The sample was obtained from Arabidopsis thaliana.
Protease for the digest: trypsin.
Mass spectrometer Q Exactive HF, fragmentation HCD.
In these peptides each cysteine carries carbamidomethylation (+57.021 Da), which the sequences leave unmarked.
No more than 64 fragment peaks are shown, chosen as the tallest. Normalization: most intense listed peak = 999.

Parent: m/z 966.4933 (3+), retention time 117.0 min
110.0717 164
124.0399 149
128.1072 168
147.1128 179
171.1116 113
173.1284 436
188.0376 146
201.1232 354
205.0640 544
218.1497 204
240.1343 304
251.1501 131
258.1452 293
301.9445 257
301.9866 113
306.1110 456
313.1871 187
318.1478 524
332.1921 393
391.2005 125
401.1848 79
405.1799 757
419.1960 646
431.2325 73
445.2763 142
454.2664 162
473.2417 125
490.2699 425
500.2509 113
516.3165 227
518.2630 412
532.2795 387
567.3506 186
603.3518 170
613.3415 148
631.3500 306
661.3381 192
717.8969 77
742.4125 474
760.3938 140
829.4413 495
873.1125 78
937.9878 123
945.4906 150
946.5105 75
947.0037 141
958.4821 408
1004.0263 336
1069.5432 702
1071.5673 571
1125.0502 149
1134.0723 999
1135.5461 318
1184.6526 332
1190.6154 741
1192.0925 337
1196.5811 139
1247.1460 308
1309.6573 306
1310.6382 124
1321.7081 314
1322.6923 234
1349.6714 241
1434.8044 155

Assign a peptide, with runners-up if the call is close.
VTGM(+15.99)LLEMDQTEVLHLLESPEALNAK (prob. 0.99)

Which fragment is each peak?
y1 at 147.1128 | y2 at 218.1497 | y3 at 332.1921 | y4 at 445.2763 | y5 at 516.3165 | y7 at 742.4125 | y8 at 829.4413 | y9 at 958.4821 | y10 at 1071.5673 | y11 at 1184.6526 | y12 at 1321.7081 | y13 at 1434.8044 | y13^2+ at 717.8969 | y17^2+ at 946.5105 | y18^2+ at 1004.0263 | y19^2+ at 1069.5432 | y20^2+ at 1134.0723 | y21^2+ at 1190.6154 | y22^2+ at 1247.1460 | b2 at 201.1232 | b3 at 258.1452 | b4 at 405.1799 | b5 at 518.2630 | b6 at 631.3500 | b7 at 760.3938 | y17-17^2+ at 937.9878 | y20-18^2+ at 1125.0502 | b3-18 at 240.1343 | b5-64 at 454.2664 | b5-18 at 500.2509 | b6-64 at 567.3506 | b6-18 at 613.3415 | a2 at 173.1284 | a5 at 490.2699 | a6 at 603.3518 | int(GM(+15.99)) at 205.0640 | int(LH) at 251.1501 | int(TGM(+15.99)) at 306.1110 | int(GM(+15.99)L) at 318.1478 | int(TGM(+15.99)L) at 419.1960 | int(GM(+15.99)LL) at 431.2325 | immonium H at 110.0717 | y17^2+ isotope at 947.0037